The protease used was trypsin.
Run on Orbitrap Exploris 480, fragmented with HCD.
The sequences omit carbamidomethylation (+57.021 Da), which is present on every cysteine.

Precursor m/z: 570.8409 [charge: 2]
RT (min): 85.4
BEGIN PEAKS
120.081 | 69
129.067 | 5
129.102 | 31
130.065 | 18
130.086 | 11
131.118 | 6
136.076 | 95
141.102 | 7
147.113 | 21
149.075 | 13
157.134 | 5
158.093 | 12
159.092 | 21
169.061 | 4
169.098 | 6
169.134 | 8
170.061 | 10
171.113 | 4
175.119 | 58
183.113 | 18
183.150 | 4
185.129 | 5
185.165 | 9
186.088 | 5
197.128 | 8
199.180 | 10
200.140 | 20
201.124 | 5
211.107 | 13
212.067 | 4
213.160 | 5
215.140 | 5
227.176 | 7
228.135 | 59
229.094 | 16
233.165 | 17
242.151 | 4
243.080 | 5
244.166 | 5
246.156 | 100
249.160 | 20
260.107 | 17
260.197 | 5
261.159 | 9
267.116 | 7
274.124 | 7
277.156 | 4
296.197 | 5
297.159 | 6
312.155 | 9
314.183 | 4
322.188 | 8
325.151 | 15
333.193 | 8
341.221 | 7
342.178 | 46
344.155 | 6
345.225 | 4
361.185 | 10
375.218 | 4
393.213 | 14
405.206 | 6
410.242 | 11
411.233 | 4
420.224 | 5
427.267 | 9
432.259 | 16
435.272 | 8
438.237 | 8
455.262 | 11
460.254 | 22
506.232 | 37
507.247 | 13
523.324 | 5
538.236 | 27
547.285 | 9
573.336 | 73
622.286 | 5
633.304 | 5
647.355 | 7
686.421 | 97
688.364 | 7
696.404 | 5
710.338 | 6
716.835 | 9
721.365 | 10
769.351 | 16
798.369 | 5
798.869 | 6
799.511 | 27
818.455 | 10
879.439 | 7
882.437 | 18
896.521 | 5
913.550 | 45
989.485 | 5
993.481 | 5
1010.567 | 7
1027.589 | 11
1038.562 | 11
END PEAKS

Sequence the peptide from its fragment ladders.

The precursor appears at m/z 570.8409 with charge 2+; its neutral mass is 1139.667 Da.

y ions read from the C-terminal end; the starting point is water plus a proton (19.018):
y1 175.119: +156.101 = R
y2 246.156: +71.037 = A
y3 361.185: +115.029 = D
y4 460.254: +99.069 = V
y5 573.336: +113.082 = L/I
y6 686.421: +113.085 = L/I
y7 799.511: +113.090 = L/I
y8 913.550: +114.039 = N
y9 1027.589: +114.039 = N
Final y -> MH+: 113.09 = L/I

b ladder, read from the N-terminal end, beginning with a proton (1.007):
b2 228.135: +227.128 = a mass that would fit A + R, or L/I + N, or Q + V
b3 342.178: +114.043 = N
b4 455.262: +113.084 = L/I

Sequence matched: LNNLLIVDAR (theoretical mass 1139.666 Da). The steps do not tell L from I, so the letters chosen there are not shown by the ladders.

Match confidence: firm
Fragment assignments: y1 +R (175.119); y2 +A (246.156); y3 +D (361.185); y4 +V (460.254); y5 +I (573.336); y6 +L (686.421); y7 +L (799.511); y8 +N (913.550); y9 +N (1027.589); b2 +LN (228.135); b3 +N (342.178); b4 +L (455.262); y1-NH3 (158.093); y3-NH3 (344.155); y8-NH3 (896.521); y9-NH3 (1010.567); b2-NH3 (211.107); b3-NH3 (325.151); b4-NH3 (438.237); a2 (200.140); a3 (314.183); a4 (427.267); int(IV-CO) (185.165); int(LL-CO) (199.180); int(IV) (213.160); int(LL) (227.176); int(NN) (229.094); int(NLL) (341.221)
Further peaks fit a co-eluting peptide: MQIFDSSWK, charge 2, m/z 571.27; its peaks: y1 (147.113); b2 (260.107); y2 (333.193); y3 (420.224); y5 (622.286); y6 (769.351); y7 (882.437)